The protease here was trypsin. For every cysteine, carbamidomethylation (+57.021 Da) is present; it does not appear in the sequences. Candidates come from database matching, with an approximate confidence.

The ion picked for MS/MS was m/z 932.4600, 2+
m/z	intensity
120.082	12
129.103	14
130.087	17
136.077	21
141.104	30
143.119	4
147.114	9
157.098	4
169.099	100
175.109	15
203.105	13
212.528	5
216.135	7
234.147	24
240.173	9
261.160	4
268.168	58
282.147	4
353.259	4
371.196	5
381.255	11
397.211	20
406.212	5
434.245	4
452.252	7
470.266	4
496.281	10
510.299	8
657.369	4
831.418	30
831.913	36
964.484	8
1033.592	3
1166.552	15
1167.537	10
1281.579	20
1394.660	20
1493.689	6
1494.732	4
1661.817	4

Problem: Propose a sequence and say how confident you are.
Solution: TTPAVLDSDGSYFLYSK
Match confidence: 99%

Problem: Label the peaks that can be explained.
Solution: 120.082: imm F, 129.103: y1-H2O, 130.087: y1-NH3, 136.077: imm Y, 141.104: internal PA-CO, 147.114: y1, 169.099: internal PA, 175.109: a2, 203.105: b2, 216.135: y2-H2O, 234.147: y2, 261.160: internal FL, 268.168: internal PAV, 282.147: b3-H2O, 371.196: b4, 381.255: internal PAVL, 397.211: y3, 452.252: b5-H2O, 470.266: b5, 496.281: internal PAVLD, 510.299: y4, 657.369: y5, 831.418: y15++, 831.913: y15++ 13C, 964.484: y8, 1166.552: y10, 1281.579: y11, 1394.660: y12, 1661.817: y15